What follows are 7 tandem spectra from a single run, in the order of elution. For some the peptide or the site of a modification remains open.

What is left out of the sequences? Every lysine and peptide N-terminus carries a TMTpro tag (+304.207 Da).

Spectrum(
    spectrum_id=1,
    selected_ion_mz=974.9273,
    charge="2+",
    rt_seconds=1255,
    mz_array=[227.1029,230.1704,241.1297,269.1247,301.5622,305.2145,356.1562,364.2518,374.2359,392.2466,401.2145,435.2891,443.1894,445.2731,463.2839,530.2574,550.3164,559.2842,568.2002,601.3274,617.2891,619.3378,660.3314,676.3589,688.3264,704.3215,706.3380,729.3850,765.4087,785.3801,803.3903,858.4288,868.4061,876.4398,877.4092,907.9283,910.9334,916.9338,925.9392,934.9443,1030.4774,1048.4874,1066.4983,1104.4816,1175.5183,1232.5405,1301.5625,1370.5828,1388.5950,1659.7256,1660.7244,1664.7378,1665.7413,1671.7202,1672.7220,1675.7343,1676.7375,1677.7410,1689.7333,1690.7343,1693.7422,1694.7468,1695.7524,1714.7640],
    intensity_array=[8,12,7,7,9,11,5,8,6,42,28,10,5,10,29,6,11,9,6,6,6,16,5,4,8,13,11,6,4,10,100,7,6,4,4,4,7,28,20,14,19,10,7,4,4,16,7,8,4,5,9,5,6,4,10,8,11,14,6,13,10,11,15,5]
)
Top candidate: SASS[Phospho]GAEGDVSSEREP (near certain)
Modified residues: phosphorylation on S4
Mass error: +0.9 ppm
Explained intensity: 53%
Cleavages seen: 11 of 15
Measured neutral mass: 1947.840 Da
Peak identities: 401.2145 -> y3; 530.2574 -> y4; 617.2891 -> y5; 704.3215 -> y6; 803.3903 -> y7; 1104.4816 -> y10; 1175.5183 -> y11; 1232.5405 -> y12; 392.2466 -> b1; 463.2839 -> b2; 550.3164 -> b3; 227.1029 -> y2-H2O; 785.3801 -> y7-H2O; 1301.5625 -> y13-H3PO4; 1388.5950 -> y14-H3PO4; 445.2731 -> b2-H2O; 619.3378 -> b4-H3PO4; 676.3589 -> b5-H3PO4; 876.4398 -> b7-H3PO4; 1048.4874 -> b9-H3PO4; 868.4061 -> b15-H3PO4++; 364.2518 -> a1; 435.2891 -> a2; 925.9392 -> precursor-H3PO4++; 305.2145 -> cleaved tag

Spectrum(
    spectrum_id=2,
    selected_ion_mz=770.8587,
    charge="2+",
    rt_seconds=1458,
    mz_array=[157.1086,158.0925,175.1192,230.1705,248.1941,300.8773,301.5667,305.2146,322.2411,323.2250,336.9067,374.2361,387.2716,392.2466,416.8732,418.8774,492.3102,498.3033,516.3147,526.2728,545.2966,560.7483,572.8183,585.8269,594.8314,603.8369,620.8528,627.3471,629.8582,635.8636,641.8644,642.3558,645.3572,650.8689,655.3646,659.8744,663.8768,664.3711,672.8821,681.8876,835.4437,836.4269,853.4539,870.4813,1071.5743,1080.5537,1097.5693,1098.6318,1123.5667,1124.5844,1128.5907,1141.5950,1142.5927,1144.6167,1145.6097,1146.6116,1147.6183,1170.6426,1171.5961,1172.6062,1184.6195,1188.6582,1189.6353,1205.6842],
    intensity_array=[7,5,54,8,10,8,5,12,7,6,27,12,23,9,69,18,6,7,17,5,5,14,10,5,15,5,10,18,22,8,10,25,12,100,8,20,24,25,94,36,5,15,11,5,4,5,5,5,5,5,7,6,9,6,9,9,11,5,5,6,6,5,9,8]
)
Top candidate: ST[Phospho]S[Phospho]REELVR (likely); else S[Phospho]TS[Phospho]REELVR (long shot)
Measured neutral mass: 1539.703 Da
Peak identities for the leading candidate: 175.1192 -> y1; 387.2716 -> y3; 516.3147 -> y4; 645.3572 -> y5; 392.2466 -> b1; 157.1086 -> y1-H2O; 158.0925 -> y1-NH3; 498.3033 -> y4-H2O; 627.3471 -> y5-H2O; 870.4813 -> y7-H3PO4; 305.2146 -> cleaved tag

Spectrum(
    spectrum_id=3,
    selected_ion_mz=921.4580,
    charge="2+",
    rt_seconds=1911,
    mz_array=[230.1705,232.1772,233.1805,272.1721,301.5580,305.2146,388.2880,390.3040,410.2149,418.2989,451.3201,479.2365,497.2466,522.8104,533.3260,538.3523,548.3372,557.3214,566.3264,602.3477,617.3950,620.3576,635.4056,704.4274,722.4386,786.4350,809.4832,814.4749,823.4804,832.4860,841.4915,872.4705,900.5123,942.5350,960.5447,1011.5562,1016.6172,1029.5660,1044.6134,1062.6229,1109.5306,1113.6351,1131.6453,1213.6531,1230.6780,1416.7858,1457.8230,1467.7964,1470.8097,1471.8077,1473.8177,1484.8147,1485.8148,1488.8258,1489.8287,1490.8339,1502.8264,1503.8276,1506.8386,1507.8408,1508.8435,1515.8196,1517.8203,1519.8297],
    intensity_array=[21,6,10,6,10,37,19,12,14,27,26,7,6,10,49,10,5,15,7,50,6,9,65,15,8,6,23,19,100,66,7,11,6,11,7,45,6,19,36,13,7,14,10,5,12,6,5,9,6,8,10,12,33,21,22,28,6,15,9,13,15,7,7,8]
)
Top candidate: LDS[Phospho]PSRS[Phospho]PSK (very likely)
Modified residues: phosphorylation on S3 and phosphorylation on S7
Mass error: +1.7 ppm
Explained intensity: 34%
Cleavages seen: 5 of 9
Measured neutral mass: 1840.901 Da
Peak identities: 451.3201 -> y1; 538.3523 -> y2; 635.4056 -> y3; 418.2989 -> b1; 533.3260 -> b2; 617.3950 -> y3-H2O; 704.4274 -> y4-H3PO4; 1044.6134 -> y7-H3PO4; 522.8104 -> y7-H3PO4++; 602.3477 -> b3-H3PO4; 786.4350 -> b5-H3PO4; 942.5350 -> b6-H3PO4; 1109.5306 -> b7-H3PO4; 390.3040 -> a1; 872.4705 -> precursor-H3PO4++; 305.2146 -> cleaved tag

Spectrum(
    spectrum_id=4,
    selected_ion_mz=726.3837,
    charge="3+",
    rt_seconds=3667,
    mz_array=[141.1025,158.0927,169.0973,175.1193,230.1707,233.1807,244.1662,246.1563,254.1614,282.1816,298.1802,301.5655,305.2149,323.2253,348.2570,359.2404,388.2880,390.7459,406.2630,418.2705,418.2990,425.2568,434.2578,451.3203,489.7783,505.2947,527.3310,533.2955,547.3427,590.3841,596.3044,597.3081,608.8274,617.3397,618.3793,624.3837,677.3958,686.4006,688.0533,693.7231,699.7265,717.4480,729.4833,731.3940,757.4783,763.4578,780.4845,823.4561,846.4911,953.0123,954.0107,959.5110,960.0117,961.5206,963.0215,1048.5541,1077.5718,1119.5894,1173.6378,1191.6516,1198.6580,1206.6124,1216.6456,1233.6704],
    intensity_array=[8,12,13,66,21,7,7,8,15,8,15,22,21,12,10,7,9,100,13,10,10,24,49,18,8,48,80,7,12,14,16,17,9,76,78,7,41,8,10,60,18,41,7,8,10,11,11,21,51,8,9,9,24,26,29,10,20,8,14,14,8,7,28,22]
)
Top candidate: EALVEPASES[Phospho]PRPALAR (near certain)
Modified residues: phosphorylation on S10
Mass error: +3.6 ppm
Explained intensity: 63%
Cleavages seen: 10 of 16
Measured neutral mass: 2176.129 Da
Peak identities: 175.1193 -> y1; 246.1563 -> y2; 359.2404 -> y3; 527.3310 -> y5; 780.4845 -> y7; 390.7459 -> y7++; 434.2578 -> b1; 505.2947 -> b2; 618.3793 -> b3; 717.4480 -> b4; 846.4911 -> b5; 158.0927 -> y1-NH3; 763.4578 -> y7-NH3; 425.2568 -> y8-H3PO4++; 489.7783 -> y9-H3PO4++; 533.2955 -> y10-H3PO4++; 1233.6704 -> y12-H3PO4; 617.3397 -> y12-H3PO4++; 731.3940 -> y14-H3PO4++; 823.4561 -> y16-H3PO4++; 406.2630 -> a1; 590.3841 -> a3; 693.7231 -> precursor-H3PO4+++; 141.1025 -> int PA-CO; 169.0973 -> int PA; 254.1614 -> int PR; 282.1816 -> int PAL; 305.2149 -> cleaved tag

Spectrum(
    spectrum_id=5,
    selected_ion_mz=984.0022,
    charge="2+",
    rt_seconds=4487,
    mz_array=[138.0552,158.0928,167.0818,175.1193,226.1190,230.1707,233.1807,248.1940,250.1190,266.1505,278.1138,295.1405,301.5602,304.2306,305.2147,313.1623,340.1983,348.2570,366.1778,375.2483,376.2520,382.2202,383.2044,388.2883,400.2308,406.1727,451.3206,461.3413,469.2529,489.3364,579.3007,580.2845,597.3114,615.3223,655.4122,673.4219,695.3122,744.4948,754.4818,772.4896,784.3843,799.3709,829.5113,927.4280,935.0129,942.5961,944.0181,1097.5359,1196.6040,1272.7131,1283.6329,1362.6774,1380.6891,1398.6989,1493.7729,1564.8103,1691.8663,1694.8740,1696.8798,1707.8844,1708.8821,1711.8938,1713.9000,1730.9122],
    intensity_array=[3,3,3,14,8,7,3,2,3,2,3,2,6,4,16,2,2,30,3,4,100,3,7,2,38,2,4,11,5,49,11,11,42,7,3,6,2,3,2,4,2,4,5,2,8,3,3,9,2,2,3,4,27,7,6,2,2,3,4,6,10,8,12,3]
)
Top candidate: ALPSVGLQSDQS[Phospho]PQR (near certain)
Modified residues: phosphorylation on S12
Mass error: +2.7 ppm
Explained intensity: 73%
Cleavages seen: 9 of 14
Measured neutral mass: 1965.990 Da
Peak identities: 175.1193 -> y1; 400.2308 -> y3; 376.2520 -> b1; 489.3364 -> b2; 673.4219 -> b4; 772.4896 -> b5; 829.5113 -> b6; 942.5961 -> b7; 1272.7131 -> b10; 158.0928 -> y1-NH3; 382.2202 -> y3-H2O; 383.2044 -> y3-NH3; 469.2529 -> y4-H3PO4; 597.3114 -> y5-H3PO4; 799.3709 -> y7-H3PO4; 927.4280 -> y8-H3PO4; 1097.5359 -> y10-H3PO4; 1196.6040 -> y11-H3PO4; 1283.6329 -> y12-H3PO4; 1380.6891 -> y13-H3PO4; 1493.7729 -> y14-H3PO4; 655.4122 -> b4-H2O; 754.4818 -> b5-H2O; 348.2570 -> a1; 461.3413 -> a2; 744.4948 -> a5; 935.0129 -> precursor-H3PO4++; 226.1190 -> int PQ; 305.2147 -> cleaved tag

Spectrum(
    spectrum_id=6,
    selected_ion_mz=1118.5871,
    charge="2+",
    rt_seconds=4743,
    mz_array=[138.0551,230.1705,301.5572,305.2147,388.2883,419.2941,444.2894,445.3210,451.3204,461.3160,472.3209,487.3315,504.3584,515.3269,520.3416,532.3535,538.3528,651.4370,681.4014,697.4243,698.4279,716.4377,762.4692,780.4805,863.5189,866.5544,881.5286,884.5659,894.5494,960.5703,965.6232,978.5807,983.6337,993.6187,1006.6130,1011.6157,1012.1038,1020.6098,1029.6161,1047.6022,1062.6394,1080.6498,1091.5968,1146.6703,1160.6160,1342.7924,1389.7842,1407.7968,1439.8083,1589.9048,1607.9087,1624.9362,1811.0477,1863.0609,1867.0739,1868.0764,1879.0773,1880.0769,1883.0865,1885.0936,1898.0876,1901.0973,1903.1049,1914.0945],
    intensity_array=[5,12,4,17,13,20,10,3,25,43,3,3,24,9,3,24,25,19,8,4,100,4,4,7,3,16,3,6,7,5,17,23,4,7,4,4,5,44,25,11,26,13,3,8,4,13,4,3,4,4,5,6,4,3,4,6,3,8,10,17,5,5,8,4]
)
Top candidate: RAPS[Phospho]PVVS[Phospho]PTELSK (near certain)
Modified residues: phosphorylation on S4 and phosphorylation on S8
Mass error: +1.5 ppm
Explained intensity: 52%
Cleavages seen: 9 of 13
Measured neutral mass: 2235.160 Da
Peak identities: 451.3204 -> y1; 538.3528 -> y2; 651.4370 -> y3; 780.4805 -> y4; 881.5286 -> y5; 978.5807 -> y6; 461.3160 -> b1; 532.3535 -> b2; 1091.5968 -> b7; 520.3416 -> y2-H2O; 762.4692 -> y4-H2O; 863.5189 -> y5-H2O; 960.5703 -> y6-H2O; 1047.6022 -> y7-H3PO4; 1146.6703 -> y8-H3PO4; 1342.7924 -> y10-H3PO4; 515.3269 -> b2-NH3; 698.4279 -> b4-H3PO4; 894.5494 -> b6-H3PO4; 993.6187 -> b7-H3PO4; 1160.6160 -> b8-H3PO4; 504.3584 -> a2; 305.2147 -> cleaved tag

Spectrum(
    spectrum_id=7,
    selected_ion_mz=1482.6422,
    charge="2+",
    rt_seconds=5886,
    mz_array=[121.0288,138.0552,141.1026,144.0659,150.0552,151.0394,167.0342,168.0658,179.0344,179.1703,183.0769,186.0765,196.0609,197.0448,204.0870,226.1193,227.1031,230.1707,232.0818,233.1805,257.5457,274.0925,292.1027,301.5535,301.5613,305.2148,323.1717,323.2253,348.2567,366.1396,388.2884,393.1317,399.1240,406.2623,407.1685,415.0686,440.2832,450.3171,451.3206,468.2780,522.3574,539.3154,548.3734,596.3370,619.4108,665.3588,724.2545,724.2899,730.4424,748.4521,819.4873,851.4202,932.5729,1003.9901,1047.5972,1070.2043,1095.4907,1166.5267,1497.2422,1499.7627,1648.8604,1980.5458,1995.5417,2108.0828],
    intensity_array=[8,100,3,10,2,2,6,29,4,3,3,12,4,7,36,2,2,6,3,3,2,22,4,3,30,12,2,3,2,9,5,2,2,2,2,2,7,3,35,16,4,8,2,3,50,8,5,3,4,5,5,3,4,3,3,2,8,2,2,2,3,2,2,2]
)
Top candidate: YAGS[Phospho]GEEDALS[Phospho]EEDDLAEPAK (very likely)
Modified residues: phosphorylation on S4 and phosphorylation on S11
Mass error: -5.4 ppm
Explained intensity: 32%
Cleavages seen: 10 of 20
Measured neutral mass: 2963.270 Da
Peak identities: 451.3206 -> y1; 522.3574 -> y2; 619.4108 -> y3; 748.4521 -> y4; 819.4873 -> y5; 932.5729 -> y6; 1047.5972 -> y7; 468.2780 -> b1; 539.3154 -> b2; 596.3370 -> b3; 730.4424 -> y4-H2O; 665.3588 -> b4-H3PO4; 851.4202 -> b6-H3PO4; 1095.4907 -> b8-H3PO4; 1166.5267 -> b9-H3PO4; 440.2832 -> a1; 305.2148 -> cleaved tag

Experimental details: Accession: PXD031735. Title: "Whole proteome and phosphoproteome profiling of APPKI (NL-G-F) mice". Source species: Mus musculus. Conditions of this sample: material: brain. Proteins were proteolysed with trypsin. Spectra were recorded on Q Exactive HF using HCD fragmentation.